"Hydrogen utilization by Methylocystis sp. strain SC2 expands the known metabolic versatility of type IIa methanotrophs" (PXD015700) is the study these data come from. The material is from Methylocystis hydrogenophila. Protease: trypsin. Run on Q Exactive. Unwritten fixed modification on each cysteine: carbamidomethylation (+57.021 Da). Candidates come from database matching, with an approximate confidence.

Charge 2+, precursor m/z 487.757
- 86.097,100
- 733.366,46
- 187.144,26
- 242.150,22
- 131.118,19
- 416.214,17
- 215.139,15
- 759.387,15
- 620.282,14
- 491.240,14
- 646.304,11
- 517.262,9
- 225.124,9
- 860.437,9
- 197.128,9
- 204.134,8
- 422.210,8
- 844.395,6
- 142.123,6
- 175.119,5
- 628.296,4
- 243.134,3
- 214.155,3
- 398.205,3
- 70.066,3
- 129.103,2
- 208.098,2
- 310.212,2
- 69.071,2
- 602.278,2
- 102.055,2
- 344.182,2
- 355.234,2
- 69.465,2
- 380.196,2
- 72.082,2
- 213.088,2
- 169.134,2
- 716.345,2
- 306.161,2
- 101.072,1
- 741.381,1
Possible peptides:
1) LQLEGQMR	99%
Modifications: none
Formula: C40H71N13O13S
Calculated monoisotopic mass: 973.5015 Da
Matched intensity: 58%
Bonds covered: 5 of 7
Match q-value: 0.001
Measured neutral mass: 973.499 Da
Residues the ladder does not order: L1-Q2, G5-Q6
Ions assigned:
- 86.097,100 L/I immonium
- 733.366,46 y(6)
- 187.144,26 n/a
- 242.150,22 b(2)
- 131.118,19 n/a
- 416.214,17 n/a
- 215.139,15 n/a
- 759.387,15 n/a
- 620.282,14 y(5)
- 491.240,14 y(4)
- 646.304,11 n/a
- 517.262,9 n/a
- 225.124,9 b(2)-NH3
- 860.437,9 n/a
- 197.128,9 n/a
- 204.134,8 n/a
- 422.210,8 y(7)-H2O 2+
- 844.395,6 y(7)-NH3
- 142.123,6 n/a
- 175.119,5 y(1)
- 628.296,4 n/a
- 243.134,3 int LE
- 214.155,3 a(2)
- 398.205,3 n/a
- 70.066,3 n/a
- 129.103,2 n/a
- 208.098,2 n/a
- 310.212,2 n/a
- 69.071,2 n/a
- 602.278,2 n/a
- 102.055,2 E immonium
- 344.182,2 n/a
- 355.234,2 b(3)
- 69.465,2 n/a
- 380.196,2 n/a
- 72.082,2 n/a
- 213.088,2 n/a
- 169.134,2 n/a
- 716.345,2 y(6)-NH3
- 306.161,2 y(2)
- 101.072,1 Q immonium
- 741.381,1 n/a
Likely interfering peptide: ITIETPDGK [z=2] - y(2) 204.134, b(2) 215.139, y(4) 416.214, y(5) 517.262, y(6) 646.304, y(7) 759.387, y(8) 860.437